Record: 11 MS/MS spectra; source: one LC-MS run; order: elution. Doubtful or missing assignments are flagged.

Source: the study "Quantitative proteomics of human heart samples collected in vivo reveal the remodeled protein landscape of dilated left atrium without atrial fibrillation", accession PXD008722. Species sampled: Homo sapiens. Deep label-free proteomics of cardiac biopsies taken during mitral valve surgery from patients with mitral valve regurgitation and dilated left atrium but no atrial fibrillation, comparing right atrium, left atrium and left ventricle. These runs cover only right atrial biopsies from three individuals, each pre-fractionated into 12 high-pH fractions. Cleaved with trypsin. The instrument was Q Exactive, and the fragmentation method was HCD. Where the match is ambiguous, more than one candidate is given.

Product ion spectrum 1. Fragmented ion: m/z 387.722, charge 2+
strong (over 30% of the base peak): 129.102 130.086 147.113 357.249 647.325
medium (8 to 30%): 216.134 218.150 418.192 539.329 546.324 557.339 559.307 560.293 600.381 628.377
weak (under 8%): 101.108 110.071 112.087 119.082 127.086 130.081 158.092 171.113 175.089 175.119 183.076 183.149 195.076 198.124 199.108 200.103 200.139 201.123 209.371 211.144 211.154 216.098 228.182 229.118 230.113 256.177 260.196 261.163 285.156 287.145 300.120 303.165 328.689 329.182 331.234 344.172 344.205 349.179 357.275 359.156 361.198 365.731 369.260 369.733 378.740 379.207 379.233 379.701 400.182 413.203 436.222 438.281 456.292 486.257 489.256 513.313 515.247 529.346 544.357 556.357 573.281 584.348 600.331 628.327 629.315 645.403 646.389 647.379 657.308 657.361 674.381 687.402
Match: SKSDPLK
Probability correct: 0.99
Molecular formula: C33H59N9O12
What each peak is: 101.108: Imm-K, 129.102: y1-H2O, 130.086: y1-NH3, 147.113: y1, 198.124: b2-H2O, 199.108: b2-NH3, 216.134: b2, 260.196: y2, 285.156: b3-H2O, 300.120: SDP internal, 303.165: b3, 344.205: y6++, 357.249: y3, 379.207: precursor-NH3++, 400.182: b4-H2O, 413.203: SDPL internal, 418.192: b4, 515.247: b5, 559.307: y5, 600.331: a6, 628.327: b6, 687.402: y6

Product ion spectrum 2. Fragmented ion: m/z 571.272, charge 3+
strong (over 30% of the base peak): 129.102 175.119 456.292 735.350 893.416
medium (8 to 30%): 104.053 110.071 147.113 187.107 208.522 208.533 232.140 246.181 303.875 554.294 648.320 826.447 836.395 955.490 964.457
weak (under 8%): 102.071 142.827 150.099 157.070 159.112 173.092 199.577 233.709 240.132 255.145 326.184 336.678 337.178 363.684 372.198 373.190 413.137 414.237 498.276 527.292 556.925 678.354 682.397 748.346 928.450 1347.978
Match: KAKEC(cam)MAGTSGSEEVK
Probability correct: 0.90
Molecular formula: C68H118N20O27S2
What each peak is: 104.053: Imm-M, 129.102: y1-H2O, 147.113: y1, 246.181: y2, 648.320: y6, 735.350: y7, 748.346: b6, 836.395: y8, 893.416: y9, 964.457: y10

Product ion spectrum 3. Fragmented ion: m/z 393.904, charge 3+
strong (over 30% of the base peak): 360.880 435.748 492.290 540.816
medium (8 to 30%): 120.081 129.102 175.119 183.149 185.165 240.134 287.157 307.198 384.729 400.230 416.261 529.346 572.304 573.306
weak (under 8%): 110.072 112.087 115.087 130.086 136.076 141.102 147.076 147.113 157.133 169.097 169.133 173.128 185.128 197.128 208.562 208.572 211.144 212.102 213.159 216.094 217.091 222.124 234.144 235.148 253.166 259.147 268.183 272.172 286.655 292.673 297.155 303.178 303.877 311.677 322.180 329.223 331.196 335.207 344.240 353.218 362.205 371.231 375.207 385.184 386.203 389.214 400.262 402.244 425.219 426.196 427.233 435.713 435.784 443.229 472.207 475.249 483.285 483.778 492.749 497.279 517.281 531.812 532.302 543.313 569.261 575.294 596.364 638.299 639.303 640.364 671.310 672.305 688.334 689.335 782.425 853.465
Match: VPLAGEGRKPR
Probability correct: 0.99
Molecular formula: C51H90N18O14
What each peak is: 112.087: Imm-R-NH3, 157.133: LA-CO internal, 169.133: a2, 175.119: y1, 183.149: PL-CO internal, 185.128: LA internal, 197.128: b2, 211.144: PL internal, 272.172: y2, 307.198: y5++, 360.880: y10+++, 400.230: y7++, 400.262: y3, 427.233: y8-NH3++, 435.748: y8++, 483.285: y9-H2O++, 483.778: y9-NH3++, 492.290: y9++, 531.812: y10-H2O++, 532.302: y10-NH3++, 540.816: y10++, 596.364: y5-NH3, 782.425: y7-NH3, 853.465: y8-NH3

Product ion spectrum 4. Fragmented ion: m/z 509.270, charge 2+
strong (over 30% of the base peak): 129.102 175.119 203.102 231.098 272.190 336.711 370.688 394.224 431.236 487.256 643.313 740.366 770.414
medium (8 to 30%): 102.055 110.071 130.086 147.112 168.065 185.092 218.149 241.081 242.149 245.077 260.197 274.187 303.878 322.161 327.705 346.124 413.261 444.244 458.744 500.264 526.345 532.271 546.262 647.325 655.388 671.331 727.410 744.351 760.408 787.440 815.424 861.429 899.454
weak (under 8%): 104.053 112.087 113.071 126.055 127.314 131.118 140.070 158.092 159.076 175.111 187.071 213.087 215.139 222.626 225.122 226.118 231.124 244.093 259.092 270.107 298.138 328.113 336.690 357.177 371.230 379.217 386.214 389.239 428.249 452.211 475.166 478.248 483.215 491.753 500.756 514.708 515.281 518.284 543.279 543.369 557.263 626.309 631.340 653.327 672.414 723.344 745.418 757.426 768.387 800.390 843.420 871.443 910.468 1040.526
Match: TEDELRVR
Probability correct: 0.99
Molecular formula: C41H72N14O16
What each peak is: 102.055: Imm-E, 112.087: Imm-R-NH3, 158.092: y1-NH3, 175.119: y1, 203.102: a2, 213.087: b2-H2O, 231.098: b2, 245.077: ED internal, 272.190: y4++, 274.187: y2, 327.705: y5-H2O++, 328.113: b3-H2O, 336.711: y5++, 346.124: b3, 394.224: y6++, 413.261: y3-NH3, 458.744: y7++, 475.166: b4, 500.264: precursor-H2O++, 500.756: precursor-NH3++, 526.345: y4-NH3, 543.369: y4, 655.388: y5-NH3, 672.414: y5, 744.351: b6, 770.414: y6-NH3, 787.440: y6, 815.424: a7, 843.420: b7, 899.454: y7-NH3

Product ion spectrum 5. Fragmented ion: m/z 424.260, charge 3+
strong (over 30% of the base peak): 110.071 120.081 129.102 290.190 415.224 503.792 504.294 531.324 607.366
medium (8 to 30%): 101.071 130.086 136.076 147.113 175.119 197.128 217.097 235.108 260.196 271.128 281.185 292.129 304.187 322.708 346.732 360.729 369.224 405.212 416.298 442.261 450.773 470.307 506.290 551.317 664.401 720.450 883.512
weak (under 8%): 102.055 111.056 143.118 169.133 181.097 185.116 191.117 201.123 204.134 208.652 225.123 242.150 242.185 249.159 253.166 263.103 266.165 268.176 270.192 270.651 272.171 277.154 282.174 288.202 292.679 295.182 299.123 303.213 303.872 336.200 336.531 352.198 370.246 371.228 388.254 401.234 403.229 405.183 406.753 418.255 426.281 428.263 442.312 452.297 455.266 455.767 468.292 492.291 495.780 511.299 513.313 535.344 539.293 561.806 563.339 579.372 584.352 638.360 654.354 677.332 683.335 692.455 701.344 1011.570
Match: LRVTHLYQLK
Probability correct: 0.99
Molecular formula: C59H99N17O14
What each peak is: 101.071: Imm-Q, 110.071: Imm-H, 129.102: y1-H2O, 130.086: y1-NH3, 136.076: Imm-Y, 147.113: y1, 242.185: y2-H2O, 253.166: b2-NH3, 260.196: y2, 270.192: b2, 295.182: b5-H2O++, 304.187: b5++, 352.198: THL internal, 360.729: b6++, 370.246: y3-H2O, 371.228: y3-NH3, 388.254: y3, 401.234: y6++, 405.212: LYQ internal, 418.255: precursor-H2O+++, 442.261: b7++, 442.312: a4, 452.297: b4-H2O, 470.307: b4, 492.291: y8-H2O++, 506.290: b8++, 551.317: y4, 579.372: a5, 607.366: b5, 664.401: y5, 692.455: a6, 720.450: b6, 883.512: b7, 1011.570: b8

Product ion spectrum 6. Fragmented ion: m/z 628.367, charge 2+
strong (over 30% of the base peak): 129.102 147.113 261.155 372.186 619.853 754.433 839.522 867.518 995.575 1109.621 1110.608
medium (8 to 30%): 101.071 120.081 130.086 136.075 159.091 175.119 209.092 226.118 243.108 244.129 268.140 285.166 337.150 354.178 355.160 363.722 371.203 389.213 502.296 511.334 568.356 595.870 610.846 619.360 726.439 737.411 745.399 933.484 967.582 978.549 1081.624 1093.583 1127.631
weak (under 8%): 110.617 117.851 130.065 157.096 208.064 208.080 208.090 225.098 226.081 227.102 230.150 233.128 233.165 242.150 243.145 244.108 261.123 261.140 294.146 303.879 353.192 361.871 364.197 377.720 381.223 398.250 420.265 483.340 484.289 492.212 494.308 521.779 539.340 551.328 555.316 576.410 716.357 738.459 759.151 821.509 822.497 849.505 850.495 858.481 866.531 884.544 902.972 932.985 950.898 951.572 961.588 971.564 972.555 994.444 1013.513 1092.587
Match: QRLLGWIQNK
Probability correct: 0.99
Molecular formula: C57H94N18O14
What each peak is: 101.071: a1, 129.102: y1-H2O, 130.086: y1-NH3, 147.113: y1, 159.091: Imm-W, 242.150: IQ internal, 243.108: QN internal, 243.145: y2-H2O, 244.108: GW internal, 244.129: y2-NH3, 261.155: y2, 268.140: b2-NH3, 285.166: b2, 371.203: y3-H2O, 372.186: y3-NH3, 377.720: b6++, 381.223: b3-NH3, 389.213: y3, 398.250: b3, 483.340: a4, 484.289: y4-H2O, 494.308: b4-NH3, 502.296: y4, 511.334: b4, 551.328: b5-NH3, 555.316: b9++, 568.356: b5, 619.360: precursor-H2O++, 619.853: precursor-NH3++, 726.439: a6, 737.411: b6-NH3, 745.399: y6, 754.433: b6, 839.522: a7, 849.505: b7-H2O, 850.495: b7-NH3, 858.481: y7, 867.518: b7, 967.582: a8, 971.564: y8, 978.549: b8-NH3, 995.575: b8, 1081.624: a9, 1092.587: b9-NH3, 1093.583: b9-NH3 isotope, 1109.621: b9

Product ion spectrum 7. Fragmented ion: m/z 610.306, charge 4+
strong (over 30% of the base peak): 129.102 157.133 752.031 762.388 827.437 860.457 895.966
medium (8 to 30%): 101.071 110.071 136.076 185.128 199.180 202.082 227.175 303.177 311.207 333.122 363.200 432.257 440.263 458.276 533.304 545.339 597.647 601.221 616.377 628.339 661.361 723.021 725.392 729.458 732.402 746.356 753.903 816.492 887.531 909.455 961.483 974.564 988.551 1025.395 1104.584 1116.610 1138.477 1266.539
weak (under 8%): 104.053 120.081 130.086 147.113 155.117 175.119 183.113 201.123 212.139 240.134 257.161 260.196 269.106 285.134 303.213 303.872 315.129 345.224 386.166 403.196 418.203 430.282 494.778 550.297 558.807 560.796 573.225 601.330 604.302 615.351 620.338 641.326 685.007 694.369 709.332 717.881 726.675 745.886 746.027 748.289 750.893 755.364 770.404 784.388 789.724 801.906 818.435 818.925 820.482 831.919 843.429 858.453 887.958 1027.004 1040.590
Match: ALSNMMHFGGYIQKQAQTERK
Probability correct: 0.99
Molecular formula: C105H168N32O31S2
What each peak is: 101.071: Imm-Q, 104.053: Imm-M, 110.071: Imm-H, 120.081: Imm-F, 129.102: y1-H2O, 130.086: y1-NH3, 136.076: Imm-Y, 147.113: y1, 157.133: a2, 183.113: LS-H2O internal, 185.128: b2, 201.123: LS internal, 202.082: SN internal, 257.161: QK internal, 269.106: MH internal, 285.134: HF internal, 303.213: y2, 333.122: SNM internal, 432.257: y3, 494.778: y8++, 533.304: y4, 550.297: y9-NH3++, 558.807: y9++, 597.647: y15+++, 615.351: y10++, 641.326: y16+++, 661.361: y5, 685.007: y17+++, 723.021: y18+++, 725.392: y12++, 732.402: y6, 752.031: y19+++, 753.903: y13++, 789.724: y20+++, 818.435: y14-H2O++, 818.925: y14-NH3++, 827.437: y14++, 843.429: y7-NH3, 860.457: y7, 895.966: y15++, 961.483: y16++, 988.551: y8, 1027.004: y17++, 1116.610: y9
Probable second peptide in the scan: SGTSASLAISGLR, 2+, precursor 610.34. Ions: 175.119: y1, 345.224: y3, 545.339: y5, 616.377: y6, 729.458: y7, 816.492: y8, 887.531: y9, 974.564: y10

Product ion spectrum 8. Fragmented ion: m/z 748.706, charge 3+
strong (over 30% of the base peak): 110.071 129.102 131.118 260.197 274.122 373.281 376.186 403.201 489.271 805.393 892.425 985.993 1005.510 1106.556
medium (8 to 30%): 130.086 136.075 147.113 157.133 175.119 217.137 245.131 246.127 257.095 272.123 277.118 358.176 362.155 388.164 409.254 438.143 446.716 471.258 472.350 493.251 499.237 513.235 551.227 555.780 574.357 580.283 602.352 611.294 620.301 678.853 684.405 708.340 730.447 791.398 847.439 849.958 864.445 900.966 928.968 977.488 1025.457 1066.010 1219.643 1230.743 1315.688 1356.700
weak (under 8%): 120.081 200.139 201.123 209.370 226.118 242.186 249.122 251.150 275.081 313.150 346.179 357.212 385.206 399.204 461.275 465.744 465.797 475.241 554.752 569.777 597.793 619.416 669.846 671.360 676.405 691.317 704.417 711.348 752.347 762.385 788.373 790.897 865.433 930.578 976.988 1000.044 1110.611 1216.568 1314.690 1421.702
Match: LC(cam)NYLSHHLTISPQSGNFR
Probability correct: 0.99
Molecular formula: C98H150N30O29S
What each peak is: 110.071: Imm-H, 120.081: Imm-F, 136.075: Imm-Y, 175.119: y1, 201.123: LS internal, 226.118: PQ internal, 246.127: a2, 251.150: HL internal, 274.122: b2, 275.081: C(cam)N internal, 313.150: SPQ internal, 362.155: SHH internal, 388.164: b3, 403.201: y7++, 438.143: C(cam)NY internal, 446.716: y8++, 475.241: y4-H2O, 493.251: y4, 513.235: b8++, 551.227: b4, 569.777: b9++, 580.283: y5, 611.294: b10-H2O++, 620.301: b10++, 669.846: y12-H2O++, 678.853: y12++, 691.317: y6-NH3, 708.340: y6, 711.348: b12-H2O++, 788.373: y7-NH3, 790.897: y14++, 791.398: y14++ isotope, 805.393: y7, 847.439: y15++, 892.425: y8, 928.968: y16++, 976.988: y17-H2O++, 977.488: y17-NH3++, 985.993: y17++, 1005.510: y9, 1025.457: b8, 1066.010: y18++, 1106.556: y10, 1219.643: y11, 1356.700: y12, 1421.702: b12-H2O

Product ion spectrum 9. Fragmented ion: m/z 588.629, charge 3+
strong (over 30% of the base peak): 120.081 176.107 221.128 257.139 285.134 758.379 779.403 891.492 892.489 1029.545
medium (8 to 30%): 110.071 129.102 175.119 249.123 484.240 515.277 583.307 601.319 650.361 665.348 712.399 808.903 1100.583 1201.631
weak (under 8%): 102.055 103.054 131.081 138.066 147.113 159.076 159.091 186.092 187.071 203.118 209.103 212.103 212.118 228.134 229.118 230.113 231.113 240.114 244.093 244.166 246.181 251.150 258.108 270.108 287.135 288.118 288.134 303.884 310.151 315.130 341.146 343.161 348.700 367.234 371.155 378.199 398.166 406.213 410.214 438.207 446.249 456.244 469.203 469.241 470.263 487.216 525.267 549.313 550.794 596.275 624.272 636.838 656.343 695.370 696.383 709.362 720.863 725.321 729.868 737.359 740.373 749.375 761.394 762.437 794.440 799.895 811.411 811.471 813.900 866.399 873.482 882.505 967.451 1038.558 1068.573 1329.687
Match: FTGEGATAHLETGGFIR
Probability correct: 0.99
Molecular formula: C78H118N22O25
What each peak is: 102.055: Imm-E, 110.071: Imm-H, 120.081: Imm-F, 131.081: TG-CO internal, 159.076: TG internal, 175.119: y1, 187.071: GE internal, 209.103: AH internal, 212.103: GAT-H2O internal, 221.128: a2, 230.113: GAT internal, 231.113: b2-H2O, 244.093: GEG internal, 249.123: b2, 251.150: HL internal, 258.108: EGA internal, 270.108: TGE-H2O internal, 288.118: TGE internal, 288.134: b3-H2O, 310.151: TAH internal, 315.130: GEGA internal, 515.277: y9++, 549.313: y5, 550.794: y10++, 601.319: y11++, 636.838: y12++, 650.361: y6, 656.343: y13-H2O++, 665.348: y13++, 720.863: y14-H2O++, 729.868: y14++, 749.375: y15-H2O++, 758.379: y15++, 761.394: y7-H2O, 779.403: y7, 799.895: y16-H2O++, 808.903: y16++, 892.489: y8, 1029.545: y9, 1100.583: y10, 1201.631: y11, 1329.687: y13

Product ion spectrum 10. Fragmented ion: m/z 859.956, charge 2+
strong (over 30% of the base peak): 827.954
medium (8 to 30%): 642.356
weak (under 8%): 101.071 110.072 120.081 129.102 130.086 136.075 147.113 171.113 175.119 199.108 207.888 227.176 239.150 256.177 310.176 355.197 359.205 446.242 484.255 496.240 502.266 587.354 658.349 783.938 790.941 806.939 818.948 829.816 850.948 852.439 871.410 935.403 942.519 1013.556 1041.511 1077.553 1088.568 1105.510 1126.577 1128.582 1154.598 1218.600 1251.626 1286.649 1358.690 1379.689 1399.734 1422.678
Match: VRISADAMM(ox)QALLGAR
Probability correct: 0.55
Other contenders: VRISADAM(ox)MQALLGAR [0.35]
What each peak is (best match): 101.071: Imm-Q, 175.119: y1, 239.150: b2-NH3, 256.177: b2, 496.240: b9++, 642.356: b6, 827.954: precursor-CH4SO++, 850.948: precursor-H2O++, 942.519: y9-CH4SO, 1013.556: y10-CH4SO, 1077.553: y10, 1128.582: y11-CH4SO, 1286.649: y13-CH4SO, 1399.734: y14-CH4SO
Probable second peptide in the scan: TPVGFIGLGNM(ox)GNPMAK, 2+, precursor 860.43. Ions: 147.113: y1, 199.108: b2, 355.197: b4, 446.242: y4, 502.266: b5, 935.403: y9, 1105.510: y11, 1218.600: y12, 1422.678: y14

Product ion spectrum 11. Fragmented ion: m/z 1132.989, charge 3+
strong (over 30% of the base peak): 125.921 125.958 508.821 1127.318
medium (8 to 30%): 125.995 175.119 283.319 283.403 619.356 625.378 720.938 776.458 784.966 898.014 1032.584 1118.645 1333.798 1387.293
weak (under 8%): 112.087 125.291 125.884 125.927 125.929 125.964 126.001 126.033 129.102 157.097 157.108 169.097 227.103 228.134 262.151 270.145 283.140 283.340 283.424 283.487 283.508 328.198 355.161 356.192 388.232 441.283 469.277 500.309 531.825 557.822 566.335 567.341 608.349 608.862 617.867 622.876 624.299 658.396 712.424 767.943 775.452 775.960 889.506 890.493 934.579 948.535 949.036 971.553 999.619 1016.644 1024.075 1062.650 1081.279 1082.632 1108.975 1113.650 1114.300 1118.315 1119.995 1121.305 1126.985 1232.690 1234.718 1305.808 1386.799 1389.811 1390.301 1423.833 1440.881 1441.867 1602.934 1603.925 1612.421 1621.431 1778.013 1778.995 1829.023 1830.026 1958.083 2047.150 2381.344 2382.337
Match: GVAGALRPLVQATVPATPEQPVLDLKRPFLSR
Probability correct: 0.99
Molecular formula: C154H258N44O42
What each peak is: 112.087: Imm-R-NH3, 129.102: a2, 157.097: b2, 157.108: y1-H2O, 169.097: PA internal, 175.119: y1, 227.103: PE internal, 228.134: b3, 262.151: y2, 270.145: PAT internal, 328.198: a5, 355.161: PEQ internal, 356.192: b5, 388.232: y6++, 441.283: a6, 469.277: b6, 500.309: y8-NH3++, 508.821: y8++, 531.825: b11++, 557.822: y9-NH3++, 566.335: y9++, 567.341: b12++, 608.349: b7-NH3, 608.862: b13-H2O++, 617.867: b13++, 619.356: y5, 622.876: y10++, 624.299: PATPEQ internal, 625.378: b7, 658.396: b14-H2O++, 712.424: y12-NH3++, 720.938: y12++, 775.452: y6, 775.960: y13-H2O++, 776.458: y13-NH3++, 784.966: y13++, 889.506: y15-NH3++, 898.014: y15++, 934.579: b10, 948.535: y16++, 949.036: y16++ isotope, 1016.644: y8, 1024.075: y18-NH3++, 1032.584: y18++, 1062.650: b11, 1113.650: y9-H2O, 1126.985: precursor-H2O+++, 1127.318: precursor-NH3+++, 1234.718: b13, 1305.808: a14, 1333.798: b14, 1386.799: y25++, 1387.293: y25++ isotope, 1389.811: b27++, 1390.301: b27++ isotope, 1423.833: y12-NH3, 1440.881: y12, 1602.934: b17, 1603.925: b17 isotope, 1612.421: y30-NH3++, 1829.023: b19, 1830.026: b19 isotope, 2047.150: y18-NH3